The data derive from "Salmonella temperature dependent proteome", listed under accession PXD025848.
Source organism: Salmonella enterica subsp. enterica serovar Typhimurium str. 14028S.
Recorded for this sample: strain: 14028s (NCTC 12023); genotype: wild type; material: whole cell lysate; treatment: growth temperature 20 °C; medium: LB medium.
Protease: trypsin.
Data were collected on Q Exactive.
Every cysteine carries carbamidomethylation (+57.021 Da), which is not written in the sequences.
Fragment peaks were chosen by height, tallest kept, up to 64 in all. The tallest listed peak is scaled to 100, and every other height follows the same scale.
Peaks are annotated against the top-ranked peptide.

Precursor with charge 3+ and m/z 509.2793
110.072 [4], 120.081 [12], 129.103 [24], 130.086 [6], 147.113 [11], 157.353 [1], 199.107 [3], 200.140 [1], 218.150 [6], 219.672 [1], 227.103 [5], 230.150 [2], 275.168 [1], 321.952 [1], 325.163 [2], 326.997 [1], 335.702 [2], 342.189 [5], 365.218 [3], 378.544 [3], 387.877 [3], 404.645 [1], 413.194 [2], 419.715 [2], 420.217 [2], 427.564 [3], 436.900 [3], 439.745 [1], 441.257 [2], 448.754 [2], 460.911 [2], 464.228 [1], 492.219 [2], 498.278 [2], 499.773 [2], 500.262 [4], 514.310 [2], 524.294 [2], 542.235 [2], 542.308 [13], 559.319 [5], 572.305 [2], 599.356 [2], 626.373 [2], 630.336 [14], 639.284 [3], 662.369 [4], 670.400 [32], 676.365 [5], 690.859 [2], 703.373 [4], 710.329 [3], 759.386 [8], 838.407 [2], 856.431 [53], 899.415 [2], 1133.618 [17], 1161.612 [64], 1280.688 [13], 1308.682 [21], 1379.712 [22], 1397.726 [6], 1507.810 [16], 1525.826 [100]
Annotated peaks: 147.113 = y(1) +K | 218.150 = y(2) +A | 365.218 = y(3) +F | 630.336 = y(6) +AGH | 759.386 = y(7) +E | 856.431 = y(8) +P | 342.189 = b(3) +ANR | 441.257 = b(4) +V | 542.308 = b(5) +T | 670.400 = b(6) +K | 335.702 = b(6)^2 | 448.754 = b(8)^2 +PE | 1161.612 = b(11) +AGH | 1308.682 = b(12) +F | 1379.712 = b(13) +A | 129.103 = y(1)-18 | 130.086 = y(1)-17 | 200.140 = y(2)-18 | 419.715 = y(8)-18^2 | 662.369 = y(12)-17^2 | 325.163 = b(3)-17 | 524.294 = b(5)-18 | 439.745 = b(8)-18^2 | 572.305 = b(11)-18^2 | 514.310 = a(5) | 1133.618 = a(11) | 1280.688 = a(12) | 1525.826 = precursor | 199.107 = int. PE-28 | 227.103 = int. PE | 230.150 = int. TK | 413.194 = int. AGHF | 492.219 = int. PEAGH | 110.072 = imm H | 120.081 = imm F
Plausible peptides:
- ANRVTKPEAGHFAK [very strong, 99%]
Elemental formula: C67H108N22O19 | Calculated mass: 1524.8161 Da | Explained intensity: 84% | Bond coverage: 9 of 13 | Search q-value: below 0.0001